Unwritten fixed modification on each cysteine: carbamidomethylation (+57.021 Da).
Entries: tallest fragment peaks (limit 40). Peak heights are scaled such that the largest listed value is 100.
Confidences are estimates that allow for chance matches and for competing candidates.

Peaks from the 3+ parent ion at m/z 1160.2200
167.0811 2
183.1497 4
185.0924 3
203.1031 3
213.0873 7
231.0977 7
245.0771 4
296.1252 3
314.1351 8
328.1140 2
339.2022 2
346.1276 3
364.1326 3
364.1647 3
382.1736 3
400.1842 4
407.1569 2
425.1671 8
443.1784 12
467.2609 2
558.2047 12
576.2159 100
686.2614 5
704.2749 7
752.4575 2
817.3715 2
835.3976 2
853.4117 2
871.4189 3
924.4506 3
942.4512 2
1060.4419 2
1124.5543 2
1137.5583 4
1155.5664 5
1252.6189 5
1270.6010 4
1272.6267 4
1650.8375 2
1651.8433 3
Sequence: GGPSTPSTSVAGGVDPLGLPIQQTEAGADLQPDTED with an M+1 precursor, probability 50% or GGPSTPSTSVAGGVDPLGLPIQ[+0.9840]QTEAGADLQPDTED, probability 20% or GGPSTPSTSVAGGVDPLGLPIQQ[+0.9840]TEAGADLQPDTED, probability 20%
Neutral mass: 3477.638 Da (M+1 peak)
Fragment matches, assuming the first:
167.0811 2 internal PS-H2O
183.1497 4 ?
185.0924 3 internal PS
203.1031 3 internal TE-CO
213.0873 7 internal DP
231.0977 7 internal TE
245.0771 4 y2-H2O
296.1252 3 internal PDT-H2O
314.1351 8 internal PDT
328.1140 2 ?
339.2022 2 internal PIQ
346.1276 3 y3-H2O
364.1326 3 y3
364.1647 3 ?
382.1736 3 b5-H2O
400.1842 4 b5
407.1569 2 ?
425.1671 8 ?
443.1784 12 internal PDTE
467.2609 2 internal PIQQ
558.2047 12 y5-H2O
576.2159 100 y5
686.2614 5 y6-H2O
704.2749 7 y6
752.4575 2 ?
817.3715 2 ?
835.3976 2 ?
853.4117 2 b10-H2O
871.4189 3 b10
924.4506 3 b11-H2O
942.4512 2 b11
1060.4419 2 y10
1124.5543 2 ?
1137.5583 4 b14-H2O
1155.5664 5 b14
1252.6189 5 ?
1270.6010 4 b15
1272.6267 4 ?
1650.8375 2 b19
1651.8433 3 b19 isotope

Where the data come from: Sample source (organism): Homo sapiens. Fragmentation mode: HCD.